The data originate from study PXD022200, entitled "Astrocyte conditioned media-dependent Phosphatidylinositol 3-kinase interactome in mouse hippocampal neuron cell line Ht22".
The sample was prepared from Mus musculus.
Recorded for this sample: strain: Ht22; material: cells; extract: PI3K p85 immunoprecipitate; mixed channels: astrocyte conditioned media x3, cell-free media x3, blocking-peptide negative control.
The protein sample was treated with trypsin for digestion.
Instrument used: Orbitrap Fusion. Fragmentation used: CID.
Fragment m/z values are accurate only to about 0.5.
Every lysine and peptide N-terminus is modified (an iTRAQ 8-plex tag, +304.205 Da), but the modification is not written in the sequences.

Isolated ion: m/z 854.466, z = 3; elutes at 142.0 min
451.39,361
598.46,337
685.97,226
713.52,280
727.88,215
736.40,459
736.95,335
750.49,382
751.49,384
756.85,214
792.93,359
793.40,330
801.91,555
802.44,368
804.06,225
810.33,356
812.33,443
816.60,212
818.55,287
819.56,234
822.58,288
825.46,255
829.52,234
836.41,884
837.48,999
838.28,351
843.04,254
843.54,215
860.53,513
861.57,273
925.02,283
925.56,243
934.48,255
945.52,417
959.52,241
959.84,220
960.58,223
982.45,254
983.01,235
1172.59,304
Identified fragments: 801.91: b11 2+, 860.53: y4, 736.40: b10 2+, 451.39: y1, 792.93: b11-H2O 2+, 598.46: y2, 822.58: y11-H2O 2+, 925.02: b13 2+, 713.52: y3, 861.57: y4 13C, 982.45: b14 2+, 959.52: y5, 685.97: b9 2+, 843.54: y4-NH3
Best hit: VHYPVAWVNTMVFDFK (confidence 99%)
PTMs: only the fixed ones; Theoretical neutral mass: 2560.3762 Da; Explained intensity: 34%; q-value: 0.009; From protein: Phosphatidylinositol 4,5-bisphosphate 3-kinase catalytic subunit beta isoform (Pik3cb, Q8BTI9); Location: 428-443; Measured neutral mass: 2560.376 Da